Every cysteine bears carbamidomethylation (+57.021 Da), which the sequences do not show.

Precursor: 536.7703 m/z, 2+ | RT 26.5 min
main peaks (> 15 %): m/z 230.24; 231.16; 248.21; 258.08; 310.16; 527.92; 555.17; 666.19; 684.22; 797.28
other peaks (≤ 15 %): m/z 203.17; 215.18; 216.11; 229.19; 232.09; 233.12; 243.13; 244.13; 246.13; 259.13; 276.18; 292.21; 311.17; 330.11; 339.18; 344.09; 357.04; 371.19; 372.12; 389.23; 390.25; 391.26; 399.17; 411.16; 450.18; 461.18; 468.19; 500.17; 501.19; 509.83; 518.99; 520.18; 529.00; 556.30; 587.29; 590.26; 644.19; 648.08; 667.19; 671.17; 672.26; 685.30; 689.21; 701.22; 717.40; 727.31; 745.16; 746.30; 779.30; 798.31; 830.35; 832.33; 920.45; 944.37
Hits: {"QFIESGTYK": 0.99}
PTMs: none | Chemical formula: C49H73N11O16 | Mass error: +2.2 ppm | Backbone bonds with an ion: 7 of 8 | From protein: Beta-ketoacyl-[acyl-carrier-protein] synthase III 1 (fabHA, O34746) | Protein positions: 124-132 | Taxon: Bacillus subtilis | Precursor neutral mass: 1071.526 Da | Order not shown by the fragments: Y8-K9
Annotation: y2 310.16 | y3 411.16 | y4 468.19 | y5 555.17 | y6 684.22 | y7 797.28 | y7^2 399.17 | y8 944.37 | b2 276.18 | b3 389.23 | y4-18 450.18 | y6-18 666.19 | y7-18 779.30 | y7-18^2 390.25 | b2-18 258.08 | b3-18 371.19 | b3-17 372.12 | b4-18 500.17 | b5-18 587.29 | b6-18 644.19 | a2 248.21 | prec-18^2 527.92 | y5 13C 556.30 | y6 13C 685.30 | y7 13C 798.31

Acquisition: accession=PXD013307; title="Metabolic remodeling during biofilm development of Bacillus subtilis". Species: Bacillus subtilis subsp. subtilis NCIB 3610 = ATCC 6051 = DSM 10. Conditions of this sample: strain: NCIB 3610; material: pellicle biofilm cells; time: 32 h. Peptides were generated by digestion with trypsin. Note that fragmentation was by HCD. Fragment tolerance: 0.5 m/z.